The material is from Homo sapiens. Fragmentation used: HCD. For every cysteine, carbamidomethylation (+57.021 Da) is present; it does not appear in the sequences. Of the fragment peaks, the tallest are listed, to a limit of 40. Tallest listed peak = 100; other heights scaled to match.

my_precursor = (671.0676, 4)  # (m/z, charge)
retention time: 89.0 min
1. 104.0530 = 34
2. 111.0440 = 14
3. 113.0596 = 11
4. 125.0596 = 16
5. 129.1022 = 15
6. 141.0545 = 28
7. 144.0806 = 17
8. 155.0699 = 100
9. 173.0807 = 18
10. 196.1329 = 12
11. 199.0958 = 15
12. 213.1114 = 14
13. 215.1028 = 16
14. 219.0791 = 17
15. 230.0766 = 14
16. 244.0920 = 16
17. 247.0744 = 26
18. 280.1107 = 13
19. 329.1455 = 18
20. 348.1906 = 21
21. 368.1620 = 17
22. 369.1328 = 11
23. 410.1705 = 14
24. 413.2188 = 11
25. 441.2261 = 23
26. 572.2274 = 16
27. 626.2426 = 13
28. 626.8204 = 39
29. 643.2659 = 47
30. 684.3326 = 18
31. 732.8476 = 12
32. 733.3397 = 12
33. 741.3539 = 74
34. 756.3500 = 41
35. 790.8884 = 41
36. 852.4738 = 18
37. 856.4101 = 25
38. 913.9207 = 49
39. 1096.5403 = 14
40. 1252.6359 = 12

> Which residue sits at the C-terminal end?
Leucine or isoleucine [L/I].

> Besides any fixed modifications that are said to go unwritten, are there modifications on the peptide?
No reportable modification.

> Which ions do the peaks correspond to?
| m/z | ion |
|---|---|
| 104.0530 | immonium M |
| 215.1028 | int. VD |
| 219.0791 | int. DM-CO |
| 230.0766 | int. ND |
| 244.0920 | b2 |
| 247.0744 | int. DM |
| 329.1455 | int. QEA |
| 572.2274 | b5 |
| 626.2426 | b6-NH3 |
| 626.8204 | y10++ |
| 643.2659 | b6 |
| 684.3326 | y11++ |
| 732.8476 | y12-NH3++ |
| 741.3539 | y12++ |
| 756.3500 | b7 |
| 790.8884 | y13++ |
| 852.4738 | y6 |
| 856.4101 | y14++ |
| 913.9207 | y15++ |
| 1096.5403 | y8 |
| 1252.6359 | y10 |

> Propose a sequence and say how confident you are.
1. DQQEAALVDMVNDGVEDLRCKYI (99%)

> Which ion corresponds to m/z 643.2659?
The ion at m/z 643.2659 is b6, corresponding to the first 6 residues (DQQEAA), charge 1+.